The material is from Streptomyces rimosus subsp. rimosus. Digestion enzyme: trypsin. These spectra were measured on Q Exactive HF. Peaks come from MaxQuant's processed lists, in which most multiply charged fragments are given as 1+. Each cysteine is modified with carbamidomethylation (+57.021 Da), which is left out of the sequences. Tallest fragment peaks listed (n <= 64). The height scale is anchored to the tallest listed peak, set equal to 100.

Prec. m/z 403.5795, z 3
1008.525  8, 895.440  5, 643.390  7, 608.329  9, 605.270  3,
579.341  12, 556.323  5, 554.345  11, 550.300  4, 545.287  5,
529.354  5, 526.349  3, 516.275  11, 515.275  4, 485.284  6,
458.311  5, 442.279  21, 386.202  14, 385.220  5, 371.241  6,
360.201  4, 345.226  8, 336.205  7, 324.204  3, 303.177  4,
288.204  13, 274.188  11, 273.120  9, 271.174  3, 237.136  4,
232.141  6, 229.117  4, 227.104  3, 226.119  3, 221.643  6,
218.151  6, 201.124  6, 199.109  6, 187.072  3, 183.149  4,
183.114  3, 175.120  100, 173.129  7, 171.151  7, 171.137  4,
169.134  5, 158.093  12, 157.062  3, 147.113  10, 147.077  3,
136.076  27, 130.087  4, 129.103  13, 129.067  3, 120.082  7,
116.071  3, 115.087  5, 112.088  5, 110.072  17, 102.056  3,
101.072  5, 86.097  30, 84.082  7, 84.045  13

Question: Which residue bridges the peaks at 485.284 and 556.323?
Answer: The spacing of 71.039 matches alanine (A), whose residue mass is 71.037.

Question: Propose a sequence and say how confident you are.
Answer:
1. RLVGQVANPVR [99%]

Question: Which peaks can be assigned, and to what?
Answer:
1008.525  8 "?", 895.440  5 "?", 643.390  7 "?", 608.329  9 "?", 605.270  3 "?",
579.341  12 "?", 556.323  5 "y5", 554.345  11 "b5", 550.300  4 "?", 545.287  5 "?",
529.354  5 "?", 526.349  3 "a5", 516.275  11 "?", 515.275  4 "?", 485.284  6 "y4",
458.311  5 "?", 442.279  21 "?", 386.202  14 "?", 385.220  5 "?", 371.241  6 "y3",
360.201  4 "?", 345.226  8 "?", 336.205  7 "?", 324.204  3 "?", 303.177  4 "?",
288.204  13 "?", 274.188  11 "y2", 273.120  9 "?", 271.174  3 "?", 237.136  4 "?",
232.141  6 "?", 229.117  4 "?", 227.104  3 "?", 226.119  3 "?", 221.643  6 "?",
218.151  6 "?", 201.124  6 "?", 199.109  6 "?", 187.072  3 "?", 183.149  4 "?",
183.114  3 "?", 175.120  100 "y1", 173.129  7 "?", 171.151  7 "?", 171.137  4 "?",
169.134  5 "?", 158.093  12 "y1-NH3", 157.062  3 "?", 147.113  10 "?", 147.077  3 "?",
136.076  27 "?", 130.087  4 "?", 129.103  13 "?", 129.067  3 "?", 120.082  7 "?",
116.071  3 "?", 115.087  5 "?", 112.088  5 "immonium R-NH3", 110.072  17 "?", 102.056  3 "?",
101.072  5 "immonium Q", 86.097  30 "immonium L/I", 84.082  7 "?", 84.045  13 "immonium Q-NH3"

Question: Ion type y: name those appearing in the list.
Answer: y1, y2, y3, y4 and y5.

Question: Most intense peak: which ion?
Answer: The m/z 175.120 peak is y1, meaning the last residue (R), charge 1+.